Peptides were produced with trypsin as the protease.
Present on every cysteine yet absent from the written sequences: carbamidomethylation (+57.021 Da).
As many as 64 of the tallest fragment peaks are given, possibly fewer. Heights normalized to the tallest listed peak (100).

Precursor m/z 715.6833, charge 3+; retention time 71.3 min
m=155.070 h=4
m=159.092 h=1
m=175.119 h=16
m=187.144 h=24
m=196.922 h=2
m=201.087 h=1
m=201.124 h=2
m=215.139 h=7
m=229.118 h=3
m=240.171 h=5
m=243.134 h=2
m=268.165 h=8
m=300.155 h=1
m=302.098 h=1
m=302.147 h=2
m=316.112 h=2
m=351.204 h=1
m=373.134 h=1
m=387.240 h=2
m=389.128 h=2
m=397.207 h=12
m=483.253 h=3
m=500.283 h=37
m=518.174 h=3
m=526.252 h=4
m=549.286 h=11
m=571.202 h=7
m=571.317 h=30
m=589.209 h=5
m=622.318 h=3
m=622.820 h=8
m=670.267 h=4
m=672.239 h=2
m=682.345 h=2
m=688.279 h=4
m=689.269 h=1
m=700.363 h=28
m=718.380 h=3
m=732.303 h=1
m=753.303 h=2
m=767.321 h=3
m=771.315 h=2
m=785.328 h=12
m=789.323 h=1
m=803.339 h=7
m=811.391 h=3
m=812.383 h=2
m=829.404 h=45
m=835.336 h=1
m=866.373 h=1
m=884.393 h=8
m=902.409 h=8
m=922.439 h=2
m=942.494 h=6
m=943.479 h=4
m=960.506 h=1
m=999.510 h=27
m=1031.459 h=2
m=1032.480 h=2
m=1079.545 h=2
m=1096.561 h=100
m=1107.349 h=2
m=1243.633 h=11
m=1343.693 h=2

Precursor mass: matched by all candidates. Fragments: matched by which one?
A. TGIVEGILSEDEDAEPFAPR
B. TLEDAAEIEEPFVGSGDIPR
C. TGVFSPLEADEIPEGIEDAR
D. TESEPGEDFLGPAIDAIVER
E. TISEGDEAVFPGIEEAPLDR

Answer: E (TISEGDEAVFPGIEEAPLDR).

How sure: 0.99
Labelled peaks: 1096.561: y10 | 829.404: y7 | 500.283: y4 | 571.317: y5 | 700.363: y6 | 999.510: y9 | 187.144: a2 | 175.119: y1 | 785.328: b8-H2O | 397.207: internal PGIE | 1243.633: y11 | 884.393: b9-H2O | 268.165: internal PGI | 902.409: b9 | 215.139: b2 | 803.339: b8 | 942.494: y8 | 526.252: internal PGIEE | 622.318: y11²⁺ | 483.253: y4-NH3 | 811.391: y7-H2O | 229.118: internal LD | 389.128: internal SEGD | 201.124: internal IS | 1079.545: y10-NH3 | 316.112: internal DEA | 922.439: y17²⁺ | 682.345: y6-H2O | 302.147: internal FPG | 1031.459: b10-H2O | 243.134: internal IE | 812.383: y7-NH3 | 732.303: b7 | 300.155: internal EAV | 201.087: internal EA | 302.098: internal EGD | 373.134: internal GDEA